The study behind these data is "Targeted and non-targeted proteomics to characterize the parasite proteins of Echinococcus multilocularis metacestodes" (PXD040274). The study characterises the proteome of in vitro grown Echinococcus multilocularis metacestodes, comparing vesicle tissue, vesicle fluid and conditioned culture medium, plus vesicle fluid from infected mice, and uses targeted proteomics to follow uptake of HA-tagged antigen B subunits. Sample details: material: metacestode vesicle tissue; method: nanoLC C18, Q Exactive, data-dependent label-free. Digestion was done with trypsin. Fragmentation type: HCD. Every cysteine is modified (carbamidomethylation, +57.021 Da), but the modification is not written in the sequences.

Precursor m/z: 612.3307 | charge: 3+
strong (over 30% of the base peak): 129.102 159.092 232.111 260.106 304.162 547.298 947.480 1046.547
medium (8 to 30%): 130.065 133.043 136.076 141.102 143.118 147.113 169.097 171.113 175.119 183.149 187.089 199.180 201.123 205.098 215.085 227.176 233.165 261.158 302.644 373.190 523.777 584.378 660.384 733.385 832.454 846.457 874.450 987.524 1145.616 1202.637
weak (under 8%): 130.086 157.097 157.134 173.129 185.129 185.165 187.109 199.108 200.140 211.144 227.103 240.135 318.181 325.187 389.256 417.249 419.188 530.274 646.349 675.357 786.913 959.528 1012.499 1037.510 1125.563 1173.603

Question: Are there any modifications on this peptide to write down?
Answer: Negative.

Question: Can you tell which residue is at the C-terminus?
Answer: Arginine, i.e. R.

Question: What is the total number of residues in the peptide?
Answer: 16 residues long.

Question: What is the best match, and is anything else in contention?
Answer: CVLLFGVVDVSVKDER
Assignment confidence: very high

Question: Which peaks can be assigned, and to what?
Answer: [(129.102, "internal GV-CO"), (133.043, "a1+"), (157.097, "internal GV"), (169.097, "internal VS-H2O"), (175.119, "y1+"), (187.109, "internal VS"), (199.180, "internal LL-CO"), (205.098, "internal FG"), (227.176, "internal LL"), (232.111, "a2+"), (233.165, "internal LF-CO"), (260.106, "b2+"), (261.158, "internal LF"), (304.162, "y2+"), (318.181, "internal LFG"), (373.190, "b3+"), (417.249, "internal LFGV"), (419.188, "y3+"), (523.777, "y9++"), (646.349, "y5+"), (675.357, "y12++"), (733.385, "y6+"), (832.454, "y7+"), (947.480, "y8+"), (1046.547, "y9+"), (1145.616, "y10+"), (1202.637, "y11+")]

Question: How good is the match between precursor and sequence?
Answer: Using the theoretical m/z of 612.3292, one obtains an error of +2.4 ppm.

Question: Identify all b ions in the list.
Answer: b2 and b3.

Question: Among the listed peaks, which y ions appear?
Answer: y1, y2, y3, y5, y6, y7, y8, y9, y10, y11 and y12.